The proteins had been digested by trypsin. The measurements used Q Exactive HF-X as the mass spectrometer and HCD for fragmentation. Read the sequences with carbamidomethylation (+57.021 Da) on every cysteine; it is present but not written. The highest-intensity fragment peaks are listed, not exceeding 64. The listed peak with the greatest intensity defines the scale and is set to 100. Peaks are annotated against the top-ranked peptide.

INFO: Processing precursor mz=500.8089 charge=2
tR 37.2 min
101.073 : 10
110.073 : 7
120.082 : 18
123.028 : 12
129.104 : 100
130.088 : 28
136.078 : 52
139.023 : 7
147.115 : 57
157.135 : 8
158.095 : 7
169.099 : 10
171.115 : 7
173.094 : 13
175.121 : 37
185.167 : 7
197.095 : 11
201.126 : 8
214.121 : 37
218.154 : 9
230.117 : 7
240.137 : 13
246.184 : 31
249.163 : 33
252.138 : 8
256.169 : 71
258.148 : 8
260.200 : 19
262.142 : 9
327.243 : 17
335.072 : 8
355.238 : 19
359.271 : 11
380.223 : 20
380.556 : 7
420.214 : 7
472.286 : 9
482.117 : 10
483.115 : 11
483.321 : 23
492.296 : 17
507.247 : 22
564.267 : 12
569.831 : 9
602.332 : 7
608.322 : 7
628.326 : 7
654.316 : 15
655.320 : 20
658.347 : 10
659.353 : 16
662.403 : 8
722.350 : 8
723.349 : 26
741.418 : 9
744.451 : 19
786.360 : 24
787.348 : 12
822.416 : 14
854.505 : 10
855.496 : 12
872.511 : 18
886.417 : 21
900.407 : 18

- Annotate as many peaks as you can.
  * 147.115 = y1
* 260.200 = y2
* 744.451 = y6
* 872.511 = y7
* 628.326 = b5
* 741.418 = b6
* 854.505 = b7
* 129.104 = y1-H2O
* 130.088 = y1-NH3
* 240.137 = b2-NH3
* 492.296 = p-NH3^2+
* 101.073 = Q immonium

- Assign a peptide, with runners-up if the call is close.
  {"KQGQWILK": "99%"}

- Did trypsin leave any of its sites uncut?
  missed=1; after K1.

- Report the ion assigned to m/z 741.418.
  m/z 741.418 represents b6, namely the first 6 residues (KQGQWI), charge 1+.

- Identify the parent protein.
  ABC transporter ATP-binding protein (RAK27_10870, A0AAW9K096, Carnobacterium maltaromaticum), residues 11 to 18.

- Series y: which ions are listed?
  y1, y2, y6 and y7.